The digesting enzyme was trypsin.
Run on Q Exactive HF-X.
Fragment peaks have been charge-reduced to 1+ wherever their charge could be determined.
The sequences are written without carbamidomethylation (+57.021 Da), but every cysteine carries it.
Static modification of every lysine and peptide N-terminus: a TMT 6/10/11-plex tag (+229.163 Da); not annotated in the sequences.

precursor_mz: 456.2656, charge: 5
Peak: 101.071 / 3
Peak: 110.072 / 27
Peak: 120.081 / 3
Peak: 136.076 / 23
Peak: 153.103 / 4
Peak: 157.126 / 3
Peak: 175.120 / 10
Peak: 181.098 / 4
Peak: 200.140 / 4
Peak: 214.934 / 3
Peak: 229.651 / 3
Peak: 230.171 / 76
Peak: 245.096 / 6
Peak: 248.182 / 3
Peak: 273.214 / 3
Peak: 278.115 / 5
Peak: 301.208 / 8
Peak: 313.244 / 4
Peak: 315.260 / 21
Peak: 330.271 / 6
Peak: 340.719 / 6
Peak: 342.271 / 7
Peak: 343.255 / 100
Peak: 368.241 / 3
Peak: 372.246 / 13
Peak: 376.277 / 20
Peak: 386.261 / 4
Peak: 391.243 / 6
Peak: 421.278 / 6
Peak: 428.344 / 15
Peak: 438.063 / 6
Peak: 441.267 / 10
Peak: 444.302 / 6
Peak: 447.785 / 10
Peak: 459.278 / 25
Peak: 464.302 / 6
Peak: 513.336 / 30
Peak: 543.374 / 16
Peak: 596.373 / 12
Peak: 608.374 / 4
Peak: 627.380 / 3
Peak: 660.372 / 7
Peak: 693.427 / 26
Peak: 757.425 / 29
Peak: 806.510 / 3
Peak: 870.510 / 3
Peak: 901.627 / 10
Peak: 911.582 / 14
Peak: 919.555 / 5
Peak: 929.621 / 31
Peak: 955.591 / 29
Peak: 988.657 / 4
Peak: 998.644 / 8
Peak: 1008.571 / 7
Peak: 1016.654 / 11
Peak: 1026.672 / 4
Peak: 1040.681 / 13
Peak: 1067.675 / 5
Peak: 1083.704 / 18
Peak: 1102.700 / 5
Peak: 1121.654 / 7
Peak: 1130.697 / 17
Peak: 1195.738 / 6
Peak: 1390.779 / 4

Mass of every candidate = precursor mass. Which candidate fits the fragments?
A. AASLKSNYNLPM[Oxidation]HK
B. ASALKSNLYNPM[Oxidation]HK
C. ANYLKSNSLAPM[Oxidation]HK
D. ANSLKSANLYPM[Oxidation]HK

Final answer: A, AASLKSNYNLPM[Oxidation]HK. In terms of matched b and y ions, the counts are 11 for A, 9 for B, 5 for C and 6 for D.

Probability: 0.99
Assignments: 110.072 is immonium H, 136.076 is immonium Y, 230.171 is tag ion, 273.214 is a1, 301.208 is b1, 372.246 is b2, 376.277 is y1, 441.267 is b3-H2O, 459.278 is b3, 513.336 is y2, 596.373 is y3-CH4SO, 660.372 is y3, 693.427 is y4-CH4SO, 757.425 is y4, 806.510 is y5-CH4SO, 870.510 is y5, 901.627 is a5, 929.621 is b5, 988.657 is a6, 998.644 is b6-H2O, 1016.654 is b6, 1102.700 is a7, 1130.697 is b7, 1390.779 is b9-NH3